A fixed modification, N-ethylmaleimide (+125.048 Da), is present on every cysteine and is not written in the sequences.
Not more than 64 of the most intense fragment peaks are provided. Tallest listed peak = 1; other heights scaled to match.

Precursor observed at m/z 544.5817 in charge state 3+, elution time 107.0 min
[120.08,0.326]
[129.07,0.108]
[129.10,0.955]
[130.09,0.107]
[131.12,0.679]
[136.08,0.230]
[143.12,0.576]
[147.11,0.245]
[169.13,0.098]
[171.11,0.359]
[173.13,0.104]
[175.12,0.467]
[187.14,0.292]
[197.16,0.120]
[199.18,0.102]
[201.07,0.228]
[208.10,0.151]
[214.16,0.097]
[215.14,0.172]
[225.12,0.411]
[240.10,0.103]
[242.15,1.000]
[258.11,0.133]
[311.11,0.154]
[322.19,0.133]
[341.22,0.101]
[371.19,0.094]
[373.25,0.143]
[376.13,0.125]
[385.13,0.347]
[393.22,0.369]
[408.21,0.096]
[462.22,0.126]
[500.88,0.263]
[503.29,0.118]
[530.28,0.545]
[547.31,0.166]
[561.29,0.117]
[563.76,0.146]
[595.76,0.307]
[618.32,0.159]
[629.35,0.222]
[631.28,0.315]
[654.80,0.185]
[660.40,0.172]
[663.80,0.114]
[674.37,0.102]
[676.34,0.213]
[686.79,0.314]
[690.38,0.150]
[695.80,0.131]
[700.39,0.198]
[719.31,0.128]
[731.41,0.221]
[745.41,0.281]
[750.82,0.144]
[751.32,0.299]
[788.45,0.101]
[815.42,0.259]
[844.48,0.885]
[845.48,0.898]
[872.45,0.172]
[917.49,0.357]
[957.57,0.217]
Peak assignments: 242.15 b2, 530.28 y4, 175.12 y1, 225.12 b2-NH3, 393.22 y3, 120.08 F immonium, 631.28 y10(2+), 686.79 y11-H2O(2+), 595.76 y9(2+), 751.32 y12-NH3(2+), 815.42 y7, 629.35 y5, 700.39 y6, 563.76 y9-CH4SO(2+), 750.82 y12-H2O(2+), 322.19 y2, 695.80 y11(2+), 663.80 y11-CH4SO(2+), 214.16 a2, 408.21 y7(2+), 371.19 b3
Leading candidate: IQEACM(ox)DAVHAFR
Assignment confidence: 0.99
Mods: oxidation on M6
Chemical formula: C69H106N20O22S2
Calculated monoisotopic mass: 1630.7232 Da
Matched intensity: 36%
Bonds covered: 10 of 12
Source protein: Importin-9 (Ipo9, Q9VGP4)
Position in protein: 440-452
Likely co-fragmented peptide: LQVALVDAEK (2+), giving 147.11 y1, 341.22 b3, 462.22 y4, 561.29 y5, 674.37 y6, 745.41 y7, 844.48 y8

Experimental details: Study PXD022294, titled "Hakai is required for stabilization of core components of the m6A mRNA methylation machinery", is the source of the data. The sample originates from Drosophila melanogaster. Recorded for this sample: strain: S2R+; material: cells; genotype: control knockdown (lacZ dsRNA). Proteins were subjected to digestion with trypsin. Instrument used: Q Exactive Plus. Fragmentation used: HCD.